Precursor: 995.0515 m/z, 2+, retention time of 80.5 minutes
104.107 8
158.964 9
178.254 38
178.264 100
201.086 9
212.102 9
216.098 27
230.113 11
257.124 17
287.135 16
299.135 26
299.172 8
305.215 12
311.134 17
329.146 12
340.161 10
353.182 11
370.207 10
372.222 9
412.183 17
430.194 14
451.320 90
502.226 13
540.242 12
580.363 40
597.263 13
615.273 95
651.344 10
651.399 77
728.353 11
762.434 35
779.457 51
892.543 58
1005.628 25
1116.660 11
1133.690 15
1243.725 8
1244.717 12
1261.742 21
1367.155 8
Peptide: (ac)-ASQTQGIQQLLQAEK(tmtpro), 0.99
Mass error: +1.1 ppm; Cleavages seen: 12 of 14; From protein: V-type proton ATPase subunit G 2 (Atp6v1g2, Q9WTT4); Taxon: Mus musculus; Observed mass: 1988.088 Da; Order not fixed by the main ion series: A1-S2, Q5-G6
Fragment annotation:
104.107 8 none
158.964 9 none
178.254 38 none
178.264 100 none
201.086 9 b2
212.102 9 internal QT-18
216.098 27 internal SQ
230.113 11 internal QT
257.124 17 internal QQ
287.135 16 internal TQG
299.135 26 none
299.172 8 internal QGI
305.215 12 cleaved tag
311.134 17 b3-18
329.146 12 b3
340.161 10 none
353.182 11 none
370.207 10 internal IQQ
372.222 9 none
412.183 17 b4-18
430.194 14 b4
451.320 90 y1
502.226 13 none
540.242 12 b5-18
580.363 40 y2
597.263 13 b6-18
615.273 95 b6
651.344 10 none
651.399 77 y3
728.353 11 b7
762.434 35 y4-17
779.457 51 y4
892.543 58 y5
1005.628 25 y6
1116.660 11 y7-17
1133.690 15 y7
1243.725 8 y8-18
1244.717 12 y8-17
1261.742 21 y8
1367.155 8 none

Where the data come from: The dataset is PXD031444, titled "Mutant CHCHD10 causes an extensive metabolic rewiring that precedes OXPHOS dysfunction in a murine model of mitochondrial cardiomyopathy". Sample species: Mus musculus. Sample details: material: heart. The proteins had been digested by trypsin. Spectra were acquired by HCD fragmentation; the instrument was Orbitrap Fusion Lumos.